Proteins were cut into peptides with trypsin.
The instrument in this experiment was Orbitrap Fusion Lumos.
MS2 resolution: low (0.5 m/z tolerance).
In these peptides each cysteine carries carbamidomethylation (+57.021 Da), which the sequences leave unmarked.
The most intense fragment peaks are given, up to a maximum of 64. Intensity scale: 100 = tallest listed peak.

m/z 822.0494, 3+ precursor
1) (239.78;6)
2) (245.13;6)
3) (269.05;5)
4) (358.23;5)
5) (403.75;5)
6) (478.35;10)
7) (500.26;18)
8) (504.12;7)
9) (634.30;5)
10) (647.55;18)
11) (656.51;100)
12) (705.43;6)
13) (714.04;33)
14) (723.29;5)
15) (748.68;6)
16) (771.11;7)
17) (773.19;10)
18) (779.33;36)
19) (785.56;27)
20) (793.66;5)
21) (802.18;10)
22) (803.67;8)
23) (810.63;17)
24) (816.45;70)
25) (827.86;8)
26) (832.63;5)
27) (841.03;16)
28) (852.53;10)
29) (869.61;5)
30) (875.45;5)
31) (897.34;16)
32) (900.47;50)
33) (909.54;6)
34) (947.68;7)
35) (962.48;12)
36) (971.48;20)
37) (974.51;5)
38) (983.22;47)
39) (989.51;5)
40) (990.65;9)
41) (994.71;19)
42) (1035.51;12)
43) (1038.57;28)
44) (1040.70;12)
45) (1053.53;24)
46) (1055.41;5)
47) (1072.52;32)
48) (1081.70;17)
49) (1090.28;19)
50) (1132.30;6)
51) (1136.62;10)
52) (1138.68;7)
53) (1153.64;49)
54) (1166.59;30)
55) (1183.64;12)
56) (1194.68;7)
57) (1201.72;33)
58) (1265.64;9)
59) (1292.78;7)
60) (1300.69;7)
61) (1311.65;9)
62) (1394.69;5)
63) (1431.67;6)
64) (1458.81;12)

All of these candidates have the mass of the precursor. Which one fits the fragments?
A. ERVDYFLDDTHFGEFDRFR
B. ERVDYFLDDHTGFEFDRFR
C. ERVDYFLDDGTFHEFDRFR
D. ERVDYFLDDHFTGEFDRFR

Select C (ERVDYFLDDGTFHEFDRFR).

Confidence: confident
Annotated peaks: 656.51 y10++ or b11++; 816.45 precursor-H2O+++; 1153.64 y8; 983.22 y15++; 779.33 y18+++; 714.04 y11++; 1038.57 b8; 1090.28 y17++; 500.26 b4; 647.55 b11-H2O++ or y10-H2O++; 810.63 b6; 1040.70 y16++; 1458.81 b12; 478.35 y3; 852.53 y6-NH3; 1311.65 y10 or b11; 827.86 y13++; 239.78 y3++; 869.61 y6; 989.51 y7-NH3